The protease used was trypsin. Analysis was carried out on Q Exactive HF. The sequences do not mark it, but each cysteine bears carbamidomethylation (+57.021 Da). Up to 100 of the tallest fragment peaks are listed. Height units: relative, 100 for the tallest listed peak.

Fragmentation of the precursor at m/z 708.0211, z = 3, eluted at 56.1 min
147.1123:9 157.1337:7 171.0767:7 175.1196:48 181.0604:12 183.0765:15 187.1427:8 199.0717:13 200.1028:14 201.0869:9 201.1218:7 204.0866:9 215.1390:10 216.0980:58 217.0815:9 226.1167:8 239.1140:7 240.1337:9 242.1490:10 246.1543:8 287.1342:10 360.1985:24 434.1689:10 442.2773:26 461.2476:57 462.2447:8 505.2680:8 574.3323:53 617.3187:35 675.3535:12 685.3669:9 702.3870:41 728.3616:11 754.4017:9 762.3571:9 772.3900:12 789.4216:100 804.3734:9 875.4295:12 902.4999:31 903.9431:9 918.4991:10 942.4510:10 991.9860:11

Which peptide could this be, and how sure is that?
SQAM[Oxidation]KIEAESELSQLTNAR (confident)

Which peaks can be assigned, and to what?
175.1196: y1, 183.0765: int(EA-H2O), 187.1427: int(LT-CO), 199.0717: b2-NH3, 200.1028: int(QA), 201.0869: int(EA), 201.1218: int(LS), 215.1390: int(LT), 216.0980: b2, 217.0815: int(ES), 242.1490: int(QL), 246.1543: y2, 287.1342: b3, 360.1985: y3, 434.1689: b4, 461.2476: y4, 574.3323: y5, 675.3535: b6, 685.3669: y6-NH3, 702.3870: y6, 772.3900: y7-NH3, 789.4216: y7, 875.4295: b8, 902.4999: y8

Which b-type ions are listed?
b2, b3, b4, b6 and b8.

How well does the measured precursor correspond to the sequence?
The error is +2.0 ppm relative to the theoretical m/z of 708.0197.